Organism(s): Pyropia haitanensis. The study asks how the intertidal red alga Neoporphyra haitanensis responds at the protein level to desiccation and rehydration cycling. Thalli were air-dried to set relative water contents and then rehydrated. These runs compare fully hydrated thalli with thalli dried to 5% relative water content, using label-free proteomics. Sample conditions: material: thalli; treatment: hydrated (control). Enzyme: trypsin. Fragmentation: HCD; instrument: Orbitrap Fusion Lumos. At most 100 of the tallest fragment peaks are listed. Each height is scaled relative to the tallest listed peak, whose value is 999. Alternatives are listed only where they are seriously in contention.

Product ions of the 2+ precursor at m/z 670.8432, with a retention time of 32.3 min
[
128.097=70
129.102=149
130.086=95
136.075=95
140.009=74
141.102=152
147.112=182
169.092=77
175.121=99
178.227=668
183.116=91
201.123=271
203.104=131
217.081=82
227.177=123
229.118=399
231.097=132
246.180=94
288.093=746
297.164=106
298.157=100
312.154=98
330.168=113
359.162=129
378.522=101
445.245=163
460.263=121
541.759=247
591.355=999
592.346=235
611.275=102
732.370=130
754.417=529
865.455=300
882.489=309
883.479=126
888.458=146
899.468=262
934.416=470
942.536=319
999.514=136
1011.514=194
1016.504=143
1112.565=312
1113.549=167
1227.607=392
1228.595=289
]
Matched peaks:
| m/z | ion |
|---|---|
| 147.112 | y1 +K |
| 246.180 | y2 +V |
| 591.355 | y5 +PTF |
| 754.417 | y6 +Y |
| 882.489 | y7 +Q |
| 1011.514 | y8 +E |
| 1112.565 | y9 +T |
| 1227.607 | y10 +D |
| 229.118 | b2 +ID |
| 330.168 | b3 +T |
| 129.102 | y1-18 |
| 130.086 | y1-17 |
| 865.455 | y7-17 |
| 312.154 | b3-18 |
| 201.123 | a2 |
| 203.104 | internal-TE-28 |
| 217.081 | internal-DT |
| 231.097 | internal-TE |
| 445.245 | internal-PTFV |
| 136.075 | imm(Y) |
Candidate: IDTEQYPTFVK
Estimated probability: 99%
Other possibilities: none close
Explained intensity: 48%; Cleavages seen: 8 of 10; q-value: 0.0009; Source protein: Uncharacterized protein (I4F81_005467, A0ACC3BYF7); Location: 112-122; Observed mass: 1339.672 Da; Order not shown by the fragments: P7-F9